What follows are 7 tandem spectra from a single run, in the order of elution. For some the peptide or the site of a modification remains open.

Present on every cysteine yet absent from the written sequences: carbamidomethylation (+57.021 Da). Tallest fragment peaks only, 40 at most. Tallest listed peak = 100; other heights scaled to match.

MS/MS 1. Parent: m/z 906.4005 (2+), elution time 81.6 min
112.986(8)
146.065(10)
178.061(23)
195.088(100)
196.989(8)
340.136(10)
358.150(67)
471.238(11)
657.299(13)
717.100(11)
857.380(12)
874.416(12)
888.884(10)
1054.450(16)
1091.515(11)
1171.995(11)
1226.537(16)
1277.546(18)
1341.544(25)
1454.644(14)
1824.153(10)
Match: GHYLN[+0.9840]ATAGTCEEM[+15.9949]IK [0.90]
PTMs: deamidation on N5 and oxidation on M14
Explained intensity: 59%
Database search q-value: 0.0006
Measured neutral mass: 1810.786 Da
Interpreted peaks:
ion	m/z
b2	195.088
b3	358.150
y9	1054.450
y11	1226.537
y13	1454.644
b6	657.299
b4	471.238
b3-H2O	340.136

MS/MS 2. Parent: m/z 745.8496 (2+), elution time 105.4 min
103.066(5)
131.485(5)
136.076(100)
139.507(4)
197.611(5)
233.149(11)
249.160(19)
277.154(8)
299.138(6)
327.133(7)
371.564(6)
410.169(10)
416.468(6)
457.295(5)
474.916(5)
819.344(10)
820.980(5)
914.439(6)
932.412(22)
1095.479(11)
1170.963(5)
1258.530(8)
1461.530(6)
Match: M[+15.9949]KEGQNDIYYIT [0.65]
Measured neutral mass: 1489.685 Da
Interpreted peaks:
ion	m/z
Imm-Y	136.076
b8	932.412
int. IY-CO	249.160
y2	233.149
b9	1095.479
b7++	410.169
int. IY	277.154
b10	1258.530
int. YY	327.133
int. YY-CO	299.138

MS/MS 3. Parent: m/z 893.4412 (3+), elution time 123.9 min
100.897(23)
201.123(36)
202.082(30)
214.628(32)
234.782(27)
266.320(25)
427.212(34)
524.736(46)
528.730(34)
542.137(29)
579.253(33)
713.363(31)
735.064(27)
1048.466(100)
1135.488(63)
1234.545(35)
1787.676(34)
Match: SNLVGHTGYVNTVTVSPDGSLCASGGK as its M+1 isotope [0.60]
Measured neutral mass: 2677.302 Da (M+1 peak)
Interpreted peaks:
ion	m/z
y11	1048.466
y12	1135.488
y11++	524.736
int. TV	201.123
y6	579.253
b2	202.082

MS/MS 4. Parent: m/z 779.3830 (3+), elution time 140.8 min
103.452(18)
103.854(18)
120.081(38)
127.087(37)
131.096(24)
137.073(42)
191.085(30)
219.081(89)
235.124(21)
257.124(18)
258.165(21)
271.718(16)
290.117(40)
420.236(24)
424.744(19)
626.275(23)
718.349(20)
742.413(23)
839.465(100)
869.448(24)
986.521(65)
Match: M[+15.9949]AAQDQPHENLVFPEEVLPR [0.90]
PTMs: oxidation on M1
Explained intensity: 52%
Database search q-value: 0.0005
Measured neutral mass: 2335.127 Da
Interpreted peaks:
ion	m/z
y7	839.465
b2	219.081
b3	290.117
Imm-F	120.081
a2	191.085
y7++	420.236
y6	742.413
b11++	626.275

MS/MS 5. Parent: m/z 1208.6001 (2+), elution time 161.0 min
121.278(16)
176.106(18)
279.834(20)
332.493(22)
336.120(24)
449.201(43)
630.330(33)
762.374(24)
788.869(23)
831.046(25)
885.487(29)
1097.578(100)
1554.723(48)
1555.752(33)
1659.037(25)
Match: LGYDLEAVAEQEPDAALGNGGLGR as its M+1 isotope [0.90]
PTMs: none
Explained intensity: 62%
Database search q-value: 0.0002
Measured neutral mass: 2415.186 Da (M+1 peak)
Interpreted peaks:
ion	m/z
y12	1097.578
y16	1554.723
b4	449.201
y7	630.330
y10	885.487
b7	762.374
int. GYD	336.120

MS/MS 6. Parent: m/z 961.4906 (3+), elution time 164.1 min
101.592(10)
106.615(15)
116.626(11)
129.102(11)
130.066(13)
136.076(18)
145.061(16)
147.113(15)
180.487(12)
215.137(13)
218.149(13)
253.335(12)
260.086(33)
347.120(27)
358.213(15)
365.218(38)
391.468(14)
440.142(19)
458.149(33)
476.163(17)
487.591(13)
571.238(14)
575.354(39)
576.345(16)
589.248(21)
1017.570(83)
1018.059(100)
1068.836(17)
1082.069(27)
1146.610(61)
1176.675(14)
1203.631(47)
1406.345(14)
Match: SGDSELEEPIAIRPTSETVMYPIFAK as its M+2 isotope [0.90]
PTMs: none
Explained intensity: 59%
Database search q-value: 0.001
Measured neutral mass: 2881.450 Da (M+2 peak)
Interpreted peaks:
ion	m/z
y18++	1017.570
y20++	1146.610
y5	575.354
y3	365.218
b3	260.086
b5-H2O	458.149
y19++	1082.069
b4	347.120
b6	589.248
Imm-Y	136.076
b5	476.163
b2	145.061
y1	147.113
int. PIF	358.213
b6-H2O	571.238
y2	218.149
y1-H2O	129.102

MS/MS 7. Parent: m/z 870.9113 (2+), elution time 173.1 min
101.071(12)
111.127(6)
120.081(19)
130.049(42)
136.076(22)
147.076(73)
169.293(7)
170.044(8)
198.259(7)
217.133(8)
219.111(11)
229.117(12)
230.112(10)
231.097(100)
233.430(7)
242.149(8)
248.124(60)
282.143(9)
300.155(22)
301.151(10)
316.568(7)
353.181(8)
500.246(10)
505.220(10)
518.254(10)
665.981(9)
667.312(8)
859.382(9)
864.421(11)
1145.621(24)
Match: EVAAFAQFGSDLDAATQ [0.90]
PTMs: none
Explained intensity: 79%
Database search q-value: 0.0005
Measured neutral mass: 1739.808 Da
Interpreted peaks:
ion	m/z
y2-NH3	231.097
y1	147.076
y2	248.124
y1-NH3	130.049
b3	300.155
Imm-F	120.081
b2	229.117
Imm-Q	101.071
int. AF	219.111
b8	864.421
y2-H2O	230.112
b5	518.254
b5-H2O	500.246
y5	505.220
y3-H2O	301.151
b3-H2O	282.143
y9-H2O	859.382
b4-H2O	353.181
int. VAA	242.149

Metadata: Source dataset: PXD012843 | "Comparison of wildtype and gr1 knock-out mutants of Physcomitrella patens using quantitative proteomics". Origin (species): Physcomitrium patens. 15N metabolic labelling of protonema, mill homogenisation, SDS extraction, FASP tryptic digestion; nanoLC C18 50 cm gradient on Q Exactive Plus, positive mode, top-12 HCD data-dependent acquisition. Sample details: material: protonema; treatment: high light; time: 1 h; mixed genotypes: wild type background (plastid roGFP2 sensor line) and gr1 knockout. Proteins were digested with trypsin. Fragmentation used: HCD.